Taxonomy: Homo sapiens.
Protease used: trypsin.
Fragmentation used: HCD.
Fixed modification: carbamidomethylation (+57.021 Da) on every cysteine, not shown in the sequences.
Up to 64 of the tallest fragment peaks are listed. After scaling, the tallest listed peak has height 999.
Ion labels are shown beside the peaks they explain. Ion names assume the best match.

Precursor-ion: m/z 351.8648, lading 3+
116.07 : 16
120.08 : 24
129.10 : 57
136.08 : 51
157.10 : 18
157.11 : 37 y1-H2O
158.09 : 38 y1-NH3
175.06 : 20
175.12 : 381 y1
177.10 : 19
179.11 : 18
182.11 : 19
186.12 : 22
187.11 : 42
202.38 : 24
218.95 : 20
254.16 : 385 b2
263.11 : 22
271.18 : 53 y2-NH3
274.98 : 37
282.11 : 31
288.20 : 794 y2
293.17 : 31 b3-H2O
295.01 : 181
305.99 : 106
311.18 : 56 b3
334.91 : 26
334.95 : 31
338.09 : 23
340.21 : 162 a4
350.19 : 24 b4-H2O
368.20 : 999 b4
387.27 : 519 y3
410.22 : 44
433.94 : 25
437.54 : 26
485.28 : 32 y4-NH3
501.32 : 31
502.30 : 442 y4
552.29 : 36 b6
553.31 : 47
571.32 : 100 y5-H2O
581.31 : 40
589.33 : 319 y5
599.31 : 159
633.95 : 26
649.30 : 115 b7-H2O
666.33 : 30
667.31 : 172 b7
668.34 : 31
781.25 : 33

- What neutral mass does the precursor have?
  Computed: 1052.573 Da. Method: (m/z − 1.00728) × 3.

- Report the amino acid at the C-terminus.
  Arginine [R].

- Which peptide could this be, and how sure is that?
  RPGGPSN[+0.9840]VLR
Estimated probability: 0.99
Competing matches: none